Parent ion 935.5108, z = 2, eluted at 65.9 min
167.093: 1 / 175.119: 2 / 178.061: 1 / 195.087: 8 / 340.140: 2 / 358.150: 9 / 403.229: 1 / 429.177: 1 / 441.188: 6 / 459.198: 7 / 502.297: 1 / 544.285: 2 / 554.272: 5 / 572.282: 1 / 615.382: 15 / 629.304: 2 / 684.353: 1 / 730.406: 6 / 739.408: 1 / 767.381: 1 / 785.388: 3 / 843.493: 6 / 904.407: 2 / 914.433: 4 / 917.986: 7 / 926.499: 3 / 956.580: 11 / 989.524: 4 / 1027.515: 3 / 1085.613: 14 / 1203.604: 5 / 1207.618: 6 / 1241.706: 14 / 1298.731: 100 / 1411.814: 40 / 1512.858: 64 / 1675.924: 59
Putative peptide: GHYTIGK[Formyl]EIIDLVLDR - 0.45 or GHYTIGK[Formyl]ELIDLVLDR - 0.45
Precursor neutral mass: 1869.007 Da
Peak assignments for the leading candidate: y1 at 175.119, y3 at 403.229, y4 at 502.297, y5 at 615.382, y6 at 730.406, y7 at 843.493, y8 at 956.580, y9 at 1085.613, y10 at 1241.706, y11 at 1298.731, y12 at 1411.814, y13 at 1512.858, y14 at 1675.924, b2 at 195.087, b3 at 358.150, b4 at 459.198, b5 at 572.282, b6 at 629.304, b7 at 785.388, b8 at 914.433, b9 at 1027.515, b3-H2O at 340.140, b4-H2O at 441.188, b5-H2O at 554.272, b7-H2O at 767.381, a2 at 167.093, a5 at 544.285, p-H2O++ at 926.499

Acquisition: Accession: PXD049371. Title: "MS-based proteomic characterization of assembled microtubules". Organism: Bos taurus. The study examines whether GDP-tubulin can assemble into microtubules. Proteomics compares the protein content of tubulin purified from bovine brain (Total) with microtubules grown from stable GMPCPP seeds in the presence of GDP-tubulin or GTP-tubulin. Protein cleavage by trypsin. MS used: Q Exactive HF.